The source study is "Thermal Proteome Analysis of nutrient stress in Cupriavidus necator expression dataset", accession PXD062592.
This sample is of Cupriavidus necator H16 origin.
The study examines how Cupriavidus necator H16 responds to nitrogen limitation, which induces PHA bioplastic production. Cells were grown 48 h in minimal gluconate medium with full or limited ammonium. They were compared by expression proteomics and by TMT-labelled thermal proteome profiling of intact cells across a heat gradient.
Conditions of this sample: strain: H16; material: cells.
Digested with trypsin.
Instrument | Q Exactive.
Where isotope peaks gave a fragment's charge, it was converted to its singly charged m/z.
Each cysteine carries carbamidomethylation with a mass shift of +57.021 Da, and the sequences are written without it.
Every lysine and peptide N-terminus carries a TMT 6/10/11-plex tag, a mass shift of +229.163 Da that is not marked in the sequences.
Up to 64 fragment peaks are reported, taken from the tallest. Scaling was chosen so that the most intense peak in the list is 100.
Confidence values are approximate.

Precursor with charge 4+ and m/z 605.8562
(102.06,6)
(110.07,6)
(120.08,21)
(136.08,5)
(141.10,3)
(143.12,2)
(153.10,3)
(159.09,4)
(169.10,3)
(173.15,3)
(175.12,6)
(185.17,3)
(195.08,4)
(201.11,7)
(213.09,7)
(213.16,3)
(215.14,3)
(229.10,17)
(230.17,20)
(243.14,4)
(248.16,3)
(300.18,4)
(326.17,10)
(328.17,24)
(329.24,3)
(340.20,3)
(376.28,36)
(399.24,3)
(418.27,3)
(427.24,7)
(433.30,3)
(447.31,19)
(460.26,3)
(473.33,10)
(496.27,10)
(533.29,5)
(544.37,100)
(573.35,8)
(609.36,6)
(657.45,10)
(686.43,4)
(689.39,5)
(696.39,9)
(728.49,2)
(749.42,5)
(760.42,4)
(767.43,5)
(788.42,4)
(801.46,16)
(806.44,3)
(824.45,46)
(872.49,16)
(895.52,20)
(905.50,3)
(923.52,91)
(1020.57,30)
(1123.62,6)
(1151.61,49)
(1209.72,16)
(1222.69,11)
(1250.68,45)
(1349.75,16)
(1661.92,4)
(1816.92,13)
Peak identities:
  376.28 y1 +K
  447.31 y2 +A
  544.37 y3 +P
  657.45 y4 +L
  728.49 y5 +A
  496.27 b2 +EH
  609.36 b3 +L
  696.39 b4 +S
  767.43 b5 +A
  824.45 b6 +G
  923.52 b7 +V
  1020.57 b8 +P
  1151.61 b9 +M
  1250.68 b10 +V
  1349.75 b11 +V
  749.42 b5-18
  806.44 b6-18
  905.50 b7-18
  895.52 a7
  1123.62 a9
  1222.69 a10
  141.10 internal-PA-28
  169.10 internal-PA
  185.17 internal-VL-28
  201.11 internal-PM-28
  213.16 internal-VL
  215.14 internal-LE-28
  229.10 internal-PM
  243.14 internal-LE
  328.17 internal-VPM
  427.24 internal-VPMV
  102.06 imm(E)
  110.07 imm(H)
  230.17 whole tag
Peptide: EHLSAGVPMVVLETALPAK
Posterior probability: 0.99
PTMs: only the fixed ones; Intensity explained: 76%; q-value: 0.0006; From protein: Threonine synthase (thrC, Q0K9F9)